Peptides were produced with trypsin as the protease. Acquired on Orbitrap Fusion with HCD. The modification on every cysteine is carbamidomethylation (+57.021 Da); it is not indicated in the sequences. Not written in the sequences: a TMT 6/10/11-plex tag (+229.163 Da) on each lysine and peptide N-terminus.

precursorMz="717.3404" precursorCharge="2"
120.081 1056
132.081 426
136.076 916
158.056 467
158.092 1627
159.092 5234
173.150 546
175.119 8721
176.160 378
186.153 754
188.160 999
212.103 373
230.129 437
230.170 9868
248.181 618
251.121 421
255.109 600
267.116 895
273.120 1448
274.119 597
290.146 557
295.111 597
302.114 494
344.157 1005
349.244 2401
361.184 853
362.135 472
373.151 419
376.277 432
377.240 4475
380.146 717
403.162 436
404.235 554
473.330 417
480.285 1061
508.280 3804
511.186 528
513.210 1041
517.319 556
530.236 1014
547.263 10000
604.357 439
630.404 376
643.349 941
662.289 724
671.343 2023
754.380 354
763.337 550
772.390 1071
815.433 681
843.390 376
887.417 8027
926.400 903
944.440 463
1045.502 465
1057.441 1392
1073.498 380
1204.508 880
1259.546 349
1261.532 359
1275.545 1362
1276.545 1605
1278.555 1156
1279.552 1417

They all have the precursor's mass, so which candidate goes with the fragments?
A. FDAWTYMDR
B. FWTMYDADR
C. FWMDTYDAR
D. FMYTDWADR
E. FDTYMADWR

Best fit: D
Match counts for b and y ions: 5 for A, 7 for B, 6 for C, 14 for D and 7 for E.

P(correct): 99%
Ions assigned:
- y4+, 547.26
- whole tag, 230.17
- y1+, 175.12
- b5+, 887.42
- W immonium, 159.09
- b1+, 377.24
- b2+, 508.28
- a1+, 349.24
- b3+, 671.34
- y1-NH3+, 158.09
- y2-NH3+, 273.12
- y8+, 1057.44
- b4+, 772.39
- a2+, 480.29
- F immonium, 120.08
- y4-NH3+, 530.24
- y3-NH3+, 344.16
- a3+, 643.35
- Y immonium, 136.08
- y7+, 926.40
- int. MY-CO, 267.12
- y3+, 361.18
- y5+, 662.29
- int. YTD, 380.15
- int. DW-CO, 274.12
- int. MY, 295.11
- y2+, 290.15
- y6+, 763.34
- int. MYTD, 511.19
- int. DW, 302.11
- int. YTD-H2O, 362.14
- a6+, 1045.50
- int. TDW, 403.16
- int. DWA, 373.15
- b6+, 1073.50
- b4-H2O+, 754.38